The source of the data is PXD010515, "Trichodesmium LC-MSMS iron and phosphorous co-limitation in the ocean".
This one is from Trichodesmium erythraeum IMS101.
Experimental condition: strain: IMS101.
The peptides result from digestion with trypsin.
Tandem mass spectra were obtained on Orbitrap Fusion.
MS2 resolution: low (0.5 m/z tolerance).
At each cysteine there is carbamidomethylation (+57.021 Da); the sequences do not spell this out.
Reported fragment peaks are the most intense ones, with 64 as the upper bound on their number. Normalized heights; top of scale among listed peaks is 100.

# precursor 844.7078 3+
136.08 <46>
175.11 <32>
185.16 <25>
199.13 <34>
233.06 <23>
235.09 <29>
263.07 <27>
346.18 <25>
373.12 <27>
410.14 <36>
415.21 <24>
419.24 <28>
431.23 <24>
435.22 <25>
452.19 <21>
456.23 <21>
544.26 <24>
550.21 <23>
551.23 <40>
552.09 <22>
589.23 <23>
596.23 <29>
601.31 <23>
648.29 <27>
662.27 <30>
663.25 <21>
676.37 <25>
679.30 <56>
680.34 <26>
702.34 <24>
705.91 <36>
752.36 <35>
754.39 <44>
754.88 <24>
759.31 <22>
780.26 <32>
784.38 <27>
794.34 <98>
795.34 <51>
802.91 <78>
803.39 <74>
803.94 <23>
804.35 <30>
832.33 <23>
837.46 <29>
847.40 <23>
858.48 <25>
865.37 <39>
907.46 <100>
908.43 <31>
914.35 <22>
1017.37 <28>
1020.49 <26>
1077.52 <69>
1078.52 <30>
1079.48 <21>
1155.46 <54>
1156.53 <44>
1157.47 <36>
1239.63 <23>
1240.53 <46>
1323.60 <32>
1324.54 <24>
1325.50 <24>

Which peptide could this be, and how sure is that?
DFFM[Oxidation]SATEAM[Oxidation]EYGIIDQVYNR (very strong)

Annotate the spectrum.
175.11 (y1), 452.19 (y3), 551.23 (y4), 679.30 (y5), 794.34 (y6), 907.46 (y7), 1020.49 (y8), 1077.52 (y9), 1240.53 (y10), 759.31 (y12^2), 263.07 (b2), 410.14 (b3), 435.22 (y3-NH3), 662.27 (y5-NH3), 676.37 (y11-H2O^2), 235.09 (a2), 136.08 (imm Y), 680.34 (y5 M+1), 795.34 (y6 M+1), 908.43 (y7 M+1), 1078.52 (y9 M+1)